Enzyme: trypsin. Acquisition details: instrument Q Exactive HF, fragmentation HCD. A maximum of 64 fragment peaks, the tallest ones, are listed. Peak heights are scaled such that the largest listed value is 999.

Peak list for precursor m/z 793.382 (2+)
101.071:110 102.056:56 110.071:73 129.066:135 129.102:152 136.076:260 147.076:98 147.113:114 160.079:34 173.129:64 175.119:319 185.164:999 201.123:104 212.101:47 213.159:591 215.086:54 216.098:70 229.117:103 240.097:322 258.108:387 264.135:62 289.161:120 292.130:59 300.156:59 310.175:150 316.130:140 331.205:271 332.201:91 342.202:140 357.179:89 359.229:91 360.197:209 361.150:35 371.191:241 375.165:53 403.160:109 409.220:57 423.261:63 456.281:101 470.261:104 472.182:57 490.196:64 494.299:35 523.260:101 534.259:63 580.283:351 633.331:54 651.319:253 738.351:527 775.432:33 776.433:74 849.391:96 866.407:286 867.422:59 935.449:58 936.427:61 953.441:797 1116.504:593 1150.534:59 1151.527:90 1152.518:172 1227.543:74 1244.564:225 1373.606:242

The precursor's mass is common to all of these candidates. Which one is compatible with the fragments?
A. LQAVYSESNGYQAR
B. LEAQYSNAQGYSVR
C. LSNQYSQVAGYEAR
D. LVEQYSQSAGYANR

Candidate D.

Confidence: 0.99
Peaks accounted for: a2 = 185.164, y9 = 953.441, y10 = 1116.504, b2 = 213.159, y7 = 738.351, EQ internal = 258.108, y5 = 580.283, EQ-H2O internal = 240.097, y1 = 175.119, y8 = 866.407, imm Y = 136.076, y6 = 651.319, y12 = 1373.606, y11 = 1244.564, y3 = 360.197, b3 = 342.202, AG internal = 129.066, y2 = 289.161, imm Q = 101.071, b4 = 470.261, VE-CO internal = 201.123, VE internal = 229.117, y4 = 523.260, VEQ internal = 357.179, y11-NH3 = 1227.543, SQ internal = 216.098, QY-CO internal = 264.135, QY internal = 292.130, b8 = 935.449, imm E = 102.056